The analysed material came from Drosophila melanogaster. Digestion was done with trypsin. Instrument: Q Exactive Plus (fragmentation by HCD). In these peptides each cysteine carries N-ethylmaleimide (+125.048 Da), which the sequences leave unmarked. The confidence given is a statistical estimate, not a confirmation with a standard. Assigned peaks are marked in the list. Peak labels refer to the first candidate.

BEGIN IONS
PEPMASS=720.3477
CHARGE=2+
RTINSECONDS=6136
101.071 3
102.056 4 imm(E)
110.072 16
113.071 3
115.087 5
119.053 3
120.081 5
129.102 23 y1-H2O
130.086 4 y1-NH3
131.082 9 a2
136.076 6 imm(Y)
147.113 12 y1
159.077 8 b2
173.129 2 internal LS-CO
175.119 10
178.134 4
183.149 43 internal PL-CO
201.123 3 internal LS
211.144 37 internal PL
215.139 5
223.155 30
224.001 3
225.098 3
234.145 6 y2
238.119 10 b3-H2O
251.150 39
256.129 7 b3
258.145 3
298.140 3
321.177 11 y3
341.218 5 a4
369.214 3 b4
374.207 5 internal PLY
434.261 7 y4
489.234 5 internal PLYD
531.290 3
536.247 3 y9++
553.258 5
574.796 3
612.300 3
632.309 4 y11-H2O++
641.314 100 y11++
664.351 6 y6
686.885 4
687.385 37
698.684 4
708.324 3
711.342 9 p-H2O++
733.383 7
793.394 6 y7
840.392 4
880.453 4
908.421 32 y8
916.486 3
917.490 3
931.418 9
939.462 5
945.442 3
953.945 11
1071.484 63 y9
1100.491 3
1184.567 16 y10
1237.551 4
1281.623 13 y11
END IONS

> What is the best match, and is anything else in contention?
1. GTPLYDETELSSK	very strong

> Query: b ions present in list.
b2, b3 and b4.